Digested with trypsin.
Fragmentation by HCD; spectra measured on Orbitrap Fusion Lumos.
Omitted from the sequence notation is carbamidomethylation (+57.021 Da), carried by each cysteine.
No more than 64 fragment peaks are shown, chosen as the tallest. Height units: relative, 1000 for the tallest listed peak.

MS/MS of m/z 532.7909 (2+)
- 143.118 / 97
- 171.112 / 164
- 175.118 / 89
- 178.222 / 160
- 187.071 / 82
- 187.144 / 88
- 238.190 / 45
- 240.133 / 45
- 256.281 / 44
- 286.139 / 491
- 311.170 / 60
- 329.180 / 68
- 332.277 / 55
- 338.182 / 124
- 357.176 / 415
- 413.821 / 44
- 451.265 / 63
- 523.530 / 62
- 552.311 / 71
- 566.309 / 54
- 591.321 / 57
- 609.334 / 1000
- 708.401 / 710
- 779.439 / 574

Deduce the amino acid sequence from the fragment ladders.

From precursor m/z 532.7909 and charge 2+, the neutral mass comes to 1063.567 Da.

The y ladder begins at 19.018 (water plus a proton) and is read from the C-terminus:
y1 175.118: +156.100 = R
y2 338.182: +163.064 = Y
y3 451.265: +113.083 = L/I
y4 552.311: +101.046 = T
y5 609.334: +57.023 = G
y6 708.401: +99.067 = V
y7 779.439: +71.038 = A
Intact peptide (MH+) less the final y ion: 285.14 = a gap that may be E + R, or V + W (this step gives no order)

The b ladder begins at 1.007 (a proton) and is read from the N-terminus:
b? 187.071: +186.064 = a gap that may be W, or A + D, or E + G (this step gives no order)
b? 286.139: +99.068 = V
b? 357.176: +71.037 = A

Result: <186.064>VAVGTLYR, incomplete where a mass is shown. Mass does not tell L from I, so L stands for either.

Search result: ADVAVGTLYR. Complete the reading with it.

AD weighs 186.064, for the gap of 186.064.
Calculated mass 1063.566 Da; observed 1063.567 Da.

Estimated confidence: 99%
Matched peaks: 143.12 internal-VA-CO; 171.11 internal-VA; 175.12 y1; 187.07 b2; 286.14 b3; 329.18 a4; 338.18 y2; 357.18 b4; 451.27 y3; 552.31 y4; 591.32 y5-H2O; 609.33 y5; 708.40 y6; 779.44 y7